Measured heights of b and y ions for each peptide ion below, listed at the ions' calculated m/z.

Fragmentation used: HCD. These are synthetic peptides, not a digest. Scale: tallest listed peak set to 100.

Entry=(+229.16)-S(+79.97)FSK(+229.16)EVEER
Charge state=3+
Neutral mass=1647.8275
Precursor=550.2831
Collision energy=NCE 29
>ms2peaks
(175.119 45) [y1]  (304.162 100) [y2]  (397.169 11) [b1]  (433.204 2) [y3]
(494.767 9) [b4^2]  (509.790 9) [y6^2]  (532.273 13) [y4]  (553.306 15) [y7^2]
(559.288 24) [b5^2]  (608.823 19) [b6^2]  (626.840 28) [y8^2]  (673.344 78) [b7^2]
(737.865 27) [b8^2]

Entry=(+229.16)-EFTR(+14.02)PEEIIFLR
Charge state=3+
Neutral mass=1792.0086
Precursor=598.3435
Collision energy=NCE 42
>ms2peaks
(175.119 100) [y1]  (288.203 10) [y2]  (331.223 13) [y5^2]  (359.213 34) [b1]
(389.226 10) [b4^2]  (435.271 16) [y3]  (502.274 12) [b6^2]  (506.281 26) [b2]
(508.792 3) [y8^2]  (548.355 20) [y4]  (566.795 80) [b7^2]  (607.329 18) [b3]
(623.337 57) [b8^2]  (644.375 3) [y10^2]  (661.440 23) [y5]  (679.880 42) [b9^2]
(717.909 10) [y11^2]  (753.414 15) [b10^2]  (790.482 25) [y6]  (919.525 18) [y7]
(1016.578 50) [y8]  (1132.584 4) [b7]  (1245.668 4) [b8]  (1358.752 3) [b9]

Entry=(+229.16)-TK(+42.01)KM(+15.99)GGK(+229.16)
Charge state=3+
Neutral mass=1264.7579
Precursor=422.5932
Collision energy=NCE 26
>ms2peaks
(315.213 100) [b3^2]  (319.181 29) [y4^2]  (376.276 12) [y1]  (388.731 43) [b4^2]
(417.241 15) [b5^2]  (433.297 34) [y2]  (445.752 3) [b6^2]  (490.319 82) [y3]
(629.418 12) [b3]  (637.354 21) [y4]

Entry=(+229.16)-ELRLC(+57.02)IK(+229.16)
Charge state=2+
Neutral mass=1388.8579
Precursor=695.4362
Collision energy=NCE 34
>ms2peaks
(359.213 46) [b1]  (376.276 69) [y1]  (459.791 5) [y5^2]  (472.297 26) [b2]
(489.360 17) [y2]  (516.333 100) [y6^2]  (628.398 31) [b3]  (649.390 29) [y3]
(741.482 3) [b4]  (762.474 32) [y4]  (1014.597 22) [b6]  (1031.660 18) [y6]